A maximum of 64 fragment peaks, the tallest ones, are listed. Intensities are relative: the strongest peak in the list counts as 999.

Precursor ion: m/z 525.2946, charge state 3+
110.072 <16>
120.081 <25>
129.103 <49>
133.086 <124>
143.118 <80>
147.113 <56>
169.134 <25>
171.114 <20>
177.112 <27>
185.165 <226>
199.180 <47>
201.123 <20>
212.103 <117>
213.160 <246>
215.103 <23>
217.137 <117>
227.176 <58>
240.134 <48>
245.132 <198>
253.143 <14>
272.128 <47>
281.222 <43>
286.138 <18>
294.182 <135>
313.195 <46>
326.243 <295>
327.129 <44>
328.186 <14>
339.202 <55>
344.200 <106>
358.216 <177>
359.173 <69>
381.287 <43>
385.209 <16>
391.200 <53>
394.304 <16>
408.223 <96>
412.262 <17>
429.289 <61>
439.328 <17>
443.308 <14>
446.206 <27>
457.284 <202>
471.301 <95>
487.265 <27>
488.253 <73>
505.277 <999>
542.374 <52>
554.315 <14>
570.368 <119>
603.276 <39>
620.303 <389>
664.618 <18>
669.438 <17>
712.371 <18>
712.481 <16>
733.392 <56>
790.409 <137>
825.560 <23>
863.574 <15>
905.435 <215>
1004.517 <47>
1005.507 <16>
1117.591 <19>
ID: VLLMLVDGIDPNFK 99%
Modified residues: none | Chemical formula: C73H120N16O20S | Calculated mass: 1572.8586 Da | Precursor mass error: +2.2 ppm | Matched intensity: 87% | Cleavages seen: 12 of 13 | Organism: Homo sapiens | Order taken from the database: V1-L2
Peaks accounted for: 505.28: y4, 620.30: y5, 326.24: b3, 213.16: b2, 185.17: a2, 905.44: y8, 457.28: b4, 245.13: internal LM, 358.22: internal LLM, 790.41: y7, 294.18: y2, 570.37: b5, 217.14: internal LM-CO, 212.10: internal PN, 344.20: internal MLV, 408.22: y3, 471.30: internal LLML, 143.12: internal GI-CO, 488.25: y4-NH3, 359.17: internal PNF, 429.29: a4, 227.18: internal LL, 147.11: y1, 733.39: y6, 391.20: y3-NH3, 542.37: a5, 129.10: y1-H2O, 199.18: internal LL-CO, 1004.52: y9, 327.13: internal DPN, 603.28: y5-NH3, 487.27: y4-H2O, 120.08: immonium F, 215.10: internal VD, 171.11: internal GI, 1117.59: y10, 286.14: internal DGI, 669.44: b6, 385.21: internal LVDG, 328.19: internal LVD, 253.14: y4++

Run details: Organism(s): Homo sapiens. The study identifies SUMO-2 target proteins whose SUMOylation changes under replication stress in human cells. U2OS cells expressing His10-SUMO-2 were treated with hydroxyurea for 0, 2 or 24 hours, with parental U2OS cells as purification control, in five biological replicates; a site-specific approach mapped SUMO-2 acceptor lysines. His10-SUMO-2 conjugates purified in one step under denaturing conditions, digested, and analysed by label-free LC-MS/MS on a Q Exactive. Conditions of this sample: strain: U2OS; treatment: hydroxyurea; time: 24 h; extract: His10-SUMO-2 conjugate purification (denaturing). Peptides were produced with trypsin as the protease. Peptide fragmentation: HCD.